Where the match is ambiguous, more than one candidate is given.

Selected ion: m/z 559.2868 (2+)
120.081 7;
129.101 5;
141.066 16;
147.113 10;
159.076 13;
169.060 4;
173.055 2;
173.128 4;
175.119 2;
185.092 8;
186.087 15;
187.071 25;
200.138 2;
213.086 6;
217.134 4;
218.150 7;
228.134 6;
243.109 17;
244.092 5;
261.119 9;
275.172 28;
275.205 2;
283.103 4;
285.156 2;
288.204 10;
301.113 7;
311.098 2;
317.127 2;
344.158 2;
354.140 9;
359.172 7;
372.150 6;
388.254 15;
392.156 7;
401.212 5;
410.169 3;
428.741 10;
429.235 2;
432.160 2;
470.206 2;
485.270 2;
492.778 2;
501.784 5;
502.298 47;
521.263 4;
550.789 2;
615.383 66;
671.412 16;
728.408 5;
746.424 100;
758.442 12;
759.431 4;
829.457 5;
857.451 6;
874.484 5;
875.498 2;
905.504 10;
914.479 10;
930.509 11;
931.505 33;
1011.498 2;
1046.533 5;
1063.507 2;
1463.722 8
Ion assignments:
y1 +K: 147.113
y2 +A: 218.150
y3 +G: 275.172
y4 +I: 388.254
y5 +N: 502.298
y6 +I: 615.383
y7 +M: 746.424
y8 +Q: 874.484
y9 +G: 931.505
y10 +D: 1046.533
b2 +AD: 187.071
b3 +G: 244.092
b4 +Q: 372.150
y1-H2O: 129.101
y2-H2O: 200.138
y5-NH3: 485.270
y8-NH3: 857.451
y8-NH3^2: 429.235
y9-NH3: 914.479
b2-H2O: 169.060
b4-H2O: 354.140
a2: 159.076
a4: 344.158
internal DG: 173.055
internal GQ: 186.087
internal IN: 228.134
internal NIG: 285.156
internal DGQ: 301.113
internal GQM: 317.127
internal MIN: 359.172
Shortlist:
#1 ADGQMINIGAK (confidence 99%)
Molecular formula: C46H80N14O16S; Monoisotopic mass: 1116.5597 Da; Error: -0.6 ppm; Matched intensity: 68%; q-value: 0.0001; Neutral mass: 1116.559 Da; Order taken from the database: none

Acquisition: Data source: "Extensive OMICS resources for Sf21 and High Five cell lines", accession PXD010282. Organisms in this study: Spodoptera frugiperda and Trichoplusia ni. The proteins had been digested by trypsin. Where isotope peaks gave a fragment's charge, it was converted to its singly charged m/z.